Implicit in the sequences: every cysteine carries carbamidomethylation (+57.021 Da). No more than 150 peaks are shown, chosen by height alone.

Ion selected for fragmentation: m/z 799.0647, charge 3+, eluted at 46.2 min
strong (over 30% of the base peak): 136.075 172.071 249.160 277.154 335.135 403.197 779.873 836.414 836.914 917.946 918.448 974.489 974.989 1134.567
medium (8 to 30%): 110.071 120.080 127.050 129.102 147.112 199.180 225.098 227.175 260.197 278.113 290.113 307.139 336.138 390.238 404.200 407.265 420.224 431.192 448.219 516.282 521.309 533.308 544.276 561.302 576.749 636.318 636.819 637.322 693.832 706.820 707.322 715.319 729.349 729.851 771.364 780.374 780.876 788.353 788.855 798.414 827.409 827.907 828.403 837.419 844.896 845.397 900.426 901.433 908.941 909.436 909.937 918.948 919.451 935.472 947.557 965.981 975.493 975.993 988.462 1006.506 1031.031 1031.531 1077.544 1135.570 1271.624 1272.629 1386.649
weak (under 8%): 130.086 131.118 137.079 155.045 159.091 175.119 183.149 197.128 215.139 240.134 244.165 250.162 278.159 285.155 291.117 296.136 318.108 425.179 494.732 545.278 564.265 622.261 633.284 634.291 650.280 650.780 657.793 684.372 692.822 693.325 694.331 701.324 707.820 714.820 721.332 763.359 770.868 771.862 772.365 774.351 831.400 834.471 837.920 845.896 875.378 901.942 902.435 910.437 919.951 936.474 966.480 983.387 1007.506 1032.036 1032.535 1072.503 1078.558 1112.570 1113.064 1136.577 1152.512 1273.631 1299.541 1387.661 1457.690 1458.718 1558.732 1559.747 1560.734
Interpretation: no peptide assigned
Measured neutral mass: 2394.172 Da

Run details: The origin of the sample is Prevotella intermedia ATCC 25611 = DSM 20706. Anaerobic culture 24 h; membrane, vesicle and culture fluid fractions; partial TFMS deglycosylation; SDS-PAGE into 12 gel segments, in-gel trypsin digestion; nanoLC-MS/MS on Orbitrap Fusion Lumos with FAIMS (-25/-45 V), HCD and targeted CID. Sample conditions: strain: ATCC 25611; medium: brain-heart infusion and tryptic soy broth with hemin, vitamin K and cysteine; time: 24 h growth. Digestion: trypsin. Instrument of acquisition: Orbitrap Fusion Lumos.